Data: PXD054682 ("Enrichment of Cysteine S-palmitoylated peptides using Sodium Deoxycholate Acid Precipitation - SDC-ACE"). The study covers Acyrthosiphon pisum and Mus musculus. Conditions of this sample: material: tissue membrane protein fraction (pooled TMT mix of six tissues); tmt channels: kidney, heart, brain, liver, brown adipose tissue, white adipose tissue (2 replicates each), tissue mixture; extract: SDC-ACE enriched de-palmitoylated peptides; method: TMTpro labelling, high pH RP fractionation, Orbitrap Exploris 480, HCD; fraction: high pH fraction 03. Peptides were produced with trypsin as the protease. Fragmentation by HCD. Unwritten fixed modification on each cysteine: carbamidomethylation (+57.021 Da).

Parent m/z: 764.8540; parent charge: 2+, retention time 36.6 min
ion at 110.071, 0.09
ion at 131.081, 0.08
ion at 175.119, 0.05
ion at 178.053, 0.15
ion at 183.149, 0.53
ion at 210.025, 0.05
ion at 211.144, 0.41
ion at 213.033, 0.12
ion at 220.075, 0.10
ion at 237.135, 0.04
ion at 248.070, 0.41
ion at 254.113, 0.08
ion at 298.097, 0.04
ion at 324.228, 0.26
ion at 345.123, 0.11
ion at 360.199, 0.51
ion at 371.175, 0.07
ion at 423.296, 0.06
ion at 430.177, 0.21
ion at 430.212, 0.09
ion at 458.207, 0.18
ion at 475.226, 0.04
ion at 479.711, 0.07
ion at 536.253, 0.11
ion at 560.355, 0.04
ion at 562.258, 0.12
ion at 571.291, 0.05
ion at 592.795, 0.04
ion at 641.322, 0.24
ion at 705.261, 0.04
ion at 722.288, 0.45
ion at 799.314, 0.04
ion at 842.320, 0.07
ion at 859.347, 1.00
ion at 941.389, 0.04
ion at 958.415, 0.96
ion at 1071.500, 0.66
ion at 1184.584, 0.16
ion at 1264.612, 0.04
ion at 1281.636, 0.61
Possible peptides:
#1 SCPIIVHCSDGAGR, secure, 99%
Mods: only the fixed ones; Calculated monoisotopic mass: 1527.6922 Da; Share of listed intensity explained: 94%; Bond coverage: 10 of 13; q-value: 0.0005; Observed mass: 1527.693 Da; Order taken from the database: S1-C2, G11-G13
Fragment assignments:
y8	859.347
y9	958.415
y10	1071.500
y12	1281.636
int. PI-CO	183.149
y4	360.199
y7	722.288
int. PI	211.144
b2	248.070
int. PII	324.228
y12++	641.322
y8++	430.177
b4	458.207
y11	1184.584
y6	562.258
b3	345.123
y10++	536.253
a2	220.075
imm. H	110.071
a4	430.212
y8-NH3	842.320
y9++	479.711
int. CPI	371.175
int. PIIV	423.296
y1	175.119
b5	571.291
y9-NH3	941.389
y12-NH3	1264.612
int. HC	298.097
int. VH	237.135
y11++	592.795
y7-NH3	705.261
y5	475.226
int. PIIVH	560.355